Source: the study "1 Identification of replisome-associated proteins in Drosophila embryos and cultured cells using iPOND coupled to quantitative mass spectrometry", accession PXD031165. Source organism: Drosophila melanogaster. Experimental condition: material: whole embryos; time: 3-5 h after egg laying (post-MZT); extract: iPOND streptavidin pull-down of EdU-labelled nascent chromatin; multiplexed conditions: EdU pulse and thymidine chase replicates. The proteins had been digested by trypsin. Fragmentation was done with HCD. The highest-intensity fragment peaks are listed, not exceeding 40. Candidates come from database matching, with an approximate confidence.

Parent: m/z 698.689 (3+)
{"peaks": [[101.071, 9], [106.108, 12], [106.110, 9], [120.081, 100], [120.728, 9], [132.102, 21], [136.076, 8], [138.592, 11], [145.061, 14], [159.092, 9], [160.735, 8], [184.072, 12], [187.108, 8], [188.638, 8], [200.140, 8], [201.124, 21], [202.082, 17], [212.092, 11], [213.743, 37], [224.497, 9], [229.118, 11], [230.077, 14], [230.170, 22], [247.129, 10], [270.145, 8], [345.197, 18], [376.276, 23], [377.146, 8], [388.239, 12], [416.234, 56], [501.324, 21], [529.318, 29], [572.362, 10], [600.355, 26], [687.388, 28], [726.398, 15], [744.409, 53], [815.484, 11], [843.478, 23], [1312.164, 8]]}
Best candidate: (+229.16)-DAIASGVFNDLGSGSNIDL, 0.99
Modifications: a TMT 6/10/11-plex tag on the N-terminus
Explained intensity: 71%
Assignments:
y1	132.102
y2	247.129
b1	345.197
b2	416.234
b3	529.318
b4	600.355
b5	687.388
b6	744.409
b7	843.478
y2-H2O	229.118
b6-H2O	726.398
a2	388.239
a3	501.324
a4	572.362
a7	815.484
internal-SG	145.061
internal-SN-H2O	184.072
internal-SN	202.082
internal-ND	230.077
internal-FND	377.146
imm(F)	120.081
intact tag	230.170